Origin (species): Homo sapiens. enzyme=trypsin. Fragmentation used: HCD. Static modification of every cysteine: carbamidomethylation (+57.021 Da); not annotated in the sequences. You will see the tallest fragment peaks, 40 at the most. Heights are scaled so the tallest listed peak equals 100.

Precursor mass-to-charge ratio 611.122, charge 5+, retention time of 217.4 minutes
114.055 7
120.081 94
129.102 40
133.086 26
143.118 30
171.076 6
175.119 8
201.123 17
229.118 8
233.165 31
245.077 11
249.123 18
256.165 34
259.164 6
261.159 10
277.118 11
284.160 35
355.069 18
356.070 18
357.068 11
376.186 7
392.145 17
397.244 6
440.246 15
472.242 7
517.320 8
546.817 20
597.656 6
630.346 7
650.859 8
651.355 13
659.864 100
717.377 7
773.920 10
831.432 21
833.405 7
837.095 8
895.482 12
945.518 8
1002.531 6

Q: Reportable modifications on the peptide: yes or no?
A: Yes, it carries acetylation on the N-terminus.

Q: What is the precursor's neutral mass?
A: Applying (m/z − 1.00728) × 5 yields 3050.574 Da.

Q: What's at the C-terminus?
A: Arginine, symbol R.

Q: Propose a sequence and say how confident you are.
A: (ac)-AGILFEDIFDVKDIDPEGKKFDRVSR [very strong]

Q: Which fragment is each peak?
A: 175.119 is y(1), 517.320 is y(4), 259.164 is y(4)++, 546.817 is y(9)++, 659.864 is y(11)++, 440.246 is y(11)+++, 717.377 is y(12)++, 773.920 is y(13)++, 831.432 is y(14)++, 895.482 is y(15)++, 630.346 is y(16)+++, 1002.531 is y(17)++, 114.055 is b(1), 171.076 is b(2), 284.160 is b(3), 397.244 is b(4), 650.859 is y(11)-H2O++, 651.355 is y(11)-NH3++, 256.165 is a(3), 201.123 is internal DI-CO, 229.118 is internal DI, 233.165 is internal LF-CO, 245.077 is internal ED, 249.123 is internal FE-CO, 261.159 is internal LF, 277.118 is internal FE, 376.186 is internal DIF, 392.145 is internal FED, 472.242 is internal KDID, 120.081 is immonium F

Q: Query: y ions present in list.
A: y1, y4, y9, y11, y12, y13, y14, y15, y16 and y17.

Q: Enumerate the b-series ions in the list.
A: b1, b2, b3 and b4.